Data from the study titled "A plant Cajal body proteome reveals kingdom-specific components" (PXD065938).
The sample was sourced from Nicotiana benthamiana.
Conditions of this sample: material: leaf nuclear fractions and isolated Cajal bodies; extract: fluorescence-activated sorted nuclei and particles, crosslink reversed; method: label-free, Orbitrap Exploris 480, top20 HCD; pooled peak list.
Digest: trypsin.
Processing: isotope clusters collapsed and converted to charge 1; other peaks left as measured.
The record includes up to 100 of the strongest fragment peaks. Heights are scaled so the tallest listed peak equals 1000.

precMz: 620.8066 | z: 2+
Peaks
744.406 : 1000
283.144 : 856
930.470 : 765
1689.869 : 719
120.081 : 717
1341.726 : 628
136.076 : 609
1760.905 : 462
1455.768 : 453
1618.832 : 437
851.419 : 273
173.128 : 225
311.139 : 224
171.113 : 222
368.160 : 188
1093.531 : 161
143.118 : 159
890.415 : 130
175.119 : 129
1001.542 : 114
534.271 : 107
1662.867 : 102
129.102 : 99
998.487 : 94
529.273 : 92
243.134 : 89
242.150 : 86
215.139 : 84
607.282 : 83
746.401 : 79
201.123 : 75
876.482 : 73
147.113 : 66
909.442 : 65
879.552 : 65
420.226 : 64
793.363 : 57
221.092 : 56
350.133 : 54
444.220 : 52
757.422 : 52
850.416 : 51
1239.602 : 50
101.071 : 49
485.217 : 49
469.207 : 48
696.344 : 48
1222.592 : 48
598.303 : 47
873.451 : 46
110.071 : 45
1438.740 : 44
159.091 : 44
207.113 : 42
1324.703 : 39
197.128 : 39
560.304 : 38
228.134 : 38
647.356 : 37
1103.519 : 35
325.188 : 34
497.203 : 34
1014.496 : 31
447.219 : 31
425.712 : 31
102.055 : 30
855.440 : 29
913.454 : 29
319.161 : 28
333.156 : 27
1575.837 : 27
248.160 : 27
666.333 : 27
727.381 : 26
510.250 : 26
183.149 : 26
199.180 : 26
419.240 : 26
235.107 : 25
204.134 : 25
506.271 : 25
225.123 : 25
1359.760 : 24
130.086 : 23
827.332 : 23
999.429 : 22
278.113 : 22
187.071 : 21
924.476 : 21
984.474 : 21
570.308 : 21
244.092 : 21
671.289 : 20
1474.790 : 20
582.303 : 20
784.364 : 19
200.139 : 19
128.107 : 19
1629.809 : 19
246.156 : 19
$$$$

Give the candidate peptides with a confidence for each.
FYGEPLNC(+57.02)LK
Reliability: 99%

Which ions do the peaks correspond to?
ion	m/z
y1	147.113
y3	420.226
y4	534.271
y5	647.356
y6	744.406
y7	873.451
y8	930.470
y9	1093.531
b2	311.139
b3	368.160
b4	497.203
y1-H2O	129.102
y1-NH3	130.086
y6-NH3	727.381
y7-H2O	855.440
a2	283.144
a4	469.207
int GE	187.071
int LN-CO	200.139
int YG	221.092
int LN	228.134
int PLN	325.188
int YGE	350.133
int PLNC(+57.02)	485.217
int PLNC(+57.02)L	598.303
immonium E	102.055
immonium F	120.081
immonium Y	136.076

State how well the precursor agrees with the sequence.
Using the theoretical m/z of 620.8052, one obtains an error of +2.3 ppm.

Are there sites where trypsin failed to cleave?
No missed sites.

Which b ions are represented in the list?
b2, b3 and b4.